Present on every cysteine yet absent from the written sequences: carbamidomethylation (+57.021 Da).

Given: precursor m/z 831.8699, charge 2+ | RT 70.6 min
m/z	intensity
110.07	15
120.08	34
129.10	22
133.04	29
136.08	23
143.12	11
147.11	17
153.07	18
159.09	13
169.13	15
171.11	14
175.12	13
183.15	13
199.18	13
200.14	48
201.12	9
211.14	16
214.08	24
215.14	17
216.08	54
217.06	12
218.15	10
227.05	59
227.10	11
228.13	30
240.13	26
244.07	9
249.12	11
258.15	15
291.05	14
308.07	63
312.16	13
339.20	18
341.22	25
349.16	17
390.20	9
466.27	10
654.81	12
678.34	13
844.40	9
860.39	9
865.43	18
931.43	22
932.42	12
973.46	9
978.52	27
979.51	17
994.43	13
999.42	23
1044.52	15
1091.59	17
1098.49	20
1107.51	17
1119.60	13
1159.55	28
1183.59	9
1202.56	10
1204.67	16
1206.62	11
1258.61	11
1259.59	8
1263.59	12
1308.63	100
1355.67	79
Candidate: CM[+15.9949]PVDISCFATFAK (very strong, 99%)
Modified residues: oxidation on M2
Elemental formula: C72H111N17O22S3
Precursor error: +0.0 ppm
Bond coverage: 9 of 13
Source protein: Choline transporter-like protein (slc44a1a, F1Q9M4)
Protein positions: 171-184
Taxon: Danio rerio
Measured neutral mass: 1661.725 Da
Stretches of unproven order: C1-M2, C8-A10, T11-F12
Peaks accounted for:
y1: 147.11
y2: 218.15
y4: 466.27
y7: 844.40
y8: 931.43
y9: 1044.52
y10: 1159.55
y11: 1258.61
y12: 1355.67
y12++: 678.34
b2: 308.07
y1-H2O: 129.10
y2-H2O: 200.14
y2-NH3: 201.12
b2-CH4SO: 244.07
a1: 133.04
internal PVD: 312.16
immonium F: 120.08

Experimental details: The sample under study is from Danio rerio. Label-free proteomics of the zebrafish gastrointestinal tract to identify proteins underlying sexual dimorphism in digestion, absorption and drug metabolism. The peptides result from digestion with trypsin. Instrument and fragmentation method: Q Exactive HF, HCD.